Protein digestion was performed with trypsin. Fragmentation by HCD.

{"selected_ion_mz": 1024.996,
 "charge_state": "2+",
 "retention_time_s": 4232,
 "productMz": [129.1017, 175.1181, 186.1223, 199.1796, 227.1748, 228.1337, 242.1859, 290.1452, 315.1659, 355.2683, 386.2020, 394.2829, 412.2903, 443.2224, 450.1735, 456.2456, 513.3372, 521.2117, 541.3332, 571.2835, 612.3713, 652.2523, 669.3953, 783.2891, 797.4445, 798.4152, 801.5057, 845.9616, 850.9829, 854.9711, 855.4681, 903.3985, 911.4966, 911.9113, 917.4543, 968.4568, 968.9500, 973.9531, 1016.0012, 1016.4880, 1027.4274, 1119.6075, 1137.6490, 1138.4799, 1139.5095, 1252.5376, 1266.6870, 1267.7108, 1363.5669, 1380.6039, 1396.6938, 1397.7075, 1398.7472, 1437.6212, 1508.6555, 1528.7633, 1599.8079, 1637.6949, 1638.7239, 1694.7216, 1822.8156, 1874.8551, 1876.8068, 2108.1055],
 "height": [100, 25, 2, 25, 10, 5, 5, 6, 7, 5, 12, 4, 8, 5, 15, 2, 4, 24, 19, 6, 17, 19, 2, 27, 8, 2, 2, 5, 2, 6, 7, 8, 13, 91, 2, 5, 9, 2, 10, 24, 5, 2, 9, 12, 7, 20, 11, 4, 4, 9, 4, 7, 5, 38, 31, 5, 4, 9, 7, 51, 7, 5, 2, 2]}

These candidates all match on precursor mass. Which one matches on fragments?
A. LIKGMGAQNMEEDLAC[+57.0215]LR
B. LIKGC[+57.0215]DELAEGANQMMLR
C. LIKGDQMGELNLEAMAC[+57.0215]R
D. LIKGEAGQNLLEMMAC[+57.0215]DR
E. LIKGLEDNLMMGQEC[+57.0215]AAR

Result: D, LIKGEAGQNLLEMMAC[+57.0215]DR. Match counts for b and y ions: 10 for A, 10 for B, 10 for C, 29 for D and 10 for E.

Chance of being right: 0.99
Matched peaks: y16(2+) (911.9113), y15 (1694.7216), y12 (1437.6212), y13 (1508.6555), y6 (783.2891), y1 (175.1181), a2 (199.1796), y4 (521.2117), p-NH3(2+) (1016.4880), y10 (1252.5376), b5 (541.3332), y5 (652.2523), b6 (612.3713), y3 (450.1735), b9 (911.4966), KGEA internal (386.2020), b12 (1266.6870), p-H2O(2+) (1016.0012), b2 (227.1748), y11 (1380.6039), y14 (1637.6949), b11 (1137.6490), y17(2+) 13C (968.9500), b4 (412.2903), y16-NH3(2+) (903.3985), b8 (797.4445), KGE internal (315.1659), y16 (1822.8156), y2 (290.1452), NL internal (228.1337), IK internal (242.1859), y17(2+) (968.4568), b14 (1528.7633), b17 (1874.8551), b3 (355.2683), b15 (1599.8079), b4-H2O (394.2829), y11-NH3 (1363.5669), a5 (513.3372), b7 (669.3953), b9(2+) (456.2456), KG internal (186.1223)